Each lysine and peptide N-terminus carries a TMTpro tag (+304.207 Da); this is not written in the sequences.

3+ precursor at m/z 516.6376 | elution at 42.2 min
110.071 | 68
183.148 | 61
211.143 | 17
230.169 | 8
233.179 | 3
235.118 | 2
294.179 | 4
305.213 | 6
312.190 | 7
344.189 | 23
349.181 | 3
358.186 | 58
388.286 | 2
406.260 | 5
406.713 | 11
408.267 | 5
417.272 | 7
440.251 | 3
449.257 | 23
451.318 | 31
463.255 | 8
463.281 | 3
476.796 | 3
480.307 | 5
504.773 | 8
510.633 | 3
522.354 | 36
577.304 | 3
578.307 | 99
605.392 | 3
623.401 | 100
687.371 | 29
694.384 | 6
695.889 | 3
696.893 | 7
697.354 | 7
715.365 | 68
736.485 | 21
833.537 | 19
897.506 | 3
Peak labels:
451.32  y1
522.35  y2
623.40  y3
736.49  y4
833.54  y5
417.27  y5^2+
406.26  b1
463.28  b2
578.31  b3
715.37  b4
358.19  b4^2+
406.71  b5^2+
463.26  b6^2+
605.39  y3-18
408.27  y5-18^2+
476.80  y6-18^2+
697.35  b4-18
349.18  b4-18^2+
504.77  b7-18^2+
687.37  a4
510.63  precursor-18^3+
183.15  PI-28 internal
211.14  PI internal
235.12  HP internal
294.18  PIT-18 internal
312.19  PIT internal
110.07  imm. H
305.21  cleaved tag
Candidates, best first:
1) TGDHPITAK (confidence 99%)
Modified residues: only the fixed ones
Calculated mass: 1546.8964 Da
Intensity explained: 89%
Precursor neutral mass: 1546.891 Da
Cleavage: one end was not made by the enzyme

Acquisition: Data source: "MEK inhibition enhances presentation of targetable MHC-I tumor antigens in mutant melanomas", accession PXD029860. The sample is from Homo sapiens. MHC-I peptide immunoprecipitation from melanoma cell lines treated with MEK inhibitors (binimetinib or trametinib), multiplexed quantitative LC-MS/MS on Orbitrap Q Exactive HF-X or Orbitrap Exploris 480. Conditions of this sample: strain: SK-MEL-28; material: melanoma cells. Digested with trypsin. Which instrument and fragmentation? Orbitrap Exploris 480 and HCD.